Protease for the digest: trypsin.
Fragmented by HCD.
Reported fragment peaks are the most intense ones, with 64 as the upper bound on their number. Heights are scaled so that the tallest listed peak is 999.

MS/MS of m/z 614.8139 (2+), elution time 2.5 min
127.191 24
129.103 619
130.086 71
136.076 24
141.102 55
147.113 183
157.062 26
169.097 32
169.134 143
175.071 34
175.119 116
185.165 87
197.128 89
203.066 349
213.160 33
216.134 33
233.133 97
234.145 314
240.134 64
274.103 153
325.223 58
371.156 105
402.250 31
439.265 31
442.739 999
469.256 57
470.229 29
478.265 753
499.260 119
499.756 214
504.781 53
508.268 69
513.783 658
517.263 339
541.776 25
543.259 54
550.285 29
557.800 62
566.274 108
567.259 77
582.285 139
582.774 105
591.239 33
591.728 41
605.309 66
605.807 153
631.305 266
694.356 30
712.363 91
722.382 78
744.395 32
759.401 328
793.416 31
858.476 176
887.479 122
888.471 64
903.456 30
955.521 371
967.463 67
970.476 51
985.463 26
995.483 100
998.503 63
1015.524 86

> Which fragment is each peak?
147.113 (y1), 234.145 (y2), 517.263 (y5), 631.305 (y6), 759.401 (y7), 858.476 (y8), 955.521 (y9), 478.265 (y9 2+), 513.783 (y10 2+), 203.066 (b2), 274.103 (b3), 371.156 (b4), 470.229 (b5), 712.363 (b7), 995.483 (b10), 129.103 (y1-H2O), 130.086 (y1-NH3), 216.134 (y2-H2O), 469.256 (y9-H2O 2+), 504.781 (y10-H2O 2+), 694.356 (b7-H2O), 175.071 (a2), 605.807 (p-H2O 2+), 141.102 (internal-AP-CO), 169.097 (internal-AP), 169.134 (internal-PV-CO), 197.128 (internal-PV), 325.223 (internal-PVK), 439.265 (internal-PVKN)

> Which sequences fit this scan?
1) SDAPVKNPGESK	99%

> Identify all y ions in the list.
y1, y2, y5, y6, y7, y8, y9 and y10.

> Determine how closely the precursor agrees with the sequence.
+3.0 ppm, based on a calculated m/z of 614.8120.